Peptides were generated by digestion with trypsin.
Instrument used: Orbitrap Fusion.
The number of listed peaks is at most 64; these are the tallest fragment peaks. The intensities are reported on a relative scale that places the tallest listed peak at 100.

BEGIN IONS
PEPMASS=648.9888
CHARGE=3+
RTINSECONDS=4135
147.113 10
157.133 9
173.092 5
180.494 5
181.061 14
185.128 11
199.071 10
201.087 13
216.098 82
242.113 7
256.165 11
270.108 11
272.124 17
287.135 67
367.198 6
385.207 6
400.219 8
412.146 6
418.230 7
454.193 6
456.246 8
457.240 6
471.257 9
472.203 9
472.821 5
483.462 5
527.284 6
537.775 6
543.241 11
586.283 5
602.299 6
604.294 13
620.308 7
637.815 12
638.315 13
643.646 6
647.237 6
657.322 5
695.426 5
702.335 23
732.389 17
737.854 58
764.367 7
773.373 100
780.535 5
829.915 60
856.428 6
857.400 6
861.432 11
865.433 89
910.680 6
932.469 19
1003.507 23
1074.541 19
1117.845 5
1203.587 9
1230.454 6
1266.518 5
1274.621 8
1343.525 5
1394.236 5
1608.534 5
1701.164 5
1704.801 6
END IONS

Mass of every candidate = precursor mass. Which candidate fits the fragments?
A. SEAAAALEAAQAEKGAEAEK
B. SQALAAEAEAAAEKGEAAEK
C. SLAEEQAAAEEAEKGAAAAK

The peptide is SQALAAEAEAAAEKGEAAEK (B). How many b and y ions match? 5 for A, 23 for B and 3 for C.

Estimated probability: 99%
Identified fragments:
- 147.113: y1
- 157.133: internal AL-CO
- 173.092: internal AE-CO
- 185.128: internal AL
- 199.071: b2-NH3
- 201.087: internal AE
- 216.098: b2
- 256.165: internal ALA
- 270.108: b3-NH3
- 272.124: internal AAE
- 287.135: b3
- 385.207: internal LAAE
- 400.219: b4
- 418.230: y4
- 471.257: b5
- 537.775: y11++
- 586.283: y6-H2O
- 602.299: y12++
- 604.294: y6
- 637.815: y13++
- 638.315: y13++ M+1
- 702.335: y14++
- 732.389: y7
- 737.854: y15++
- 764.367: b16++
- 773.373: y16++
- 829.915: y17++
- 856.428: y18-H2O++
- 861.432: y8
- 865.433: y18++
- 932.469: y9
- 1003.507: y10
- 1074.541: y11
- 1203.587: y12
- 1274.621: y13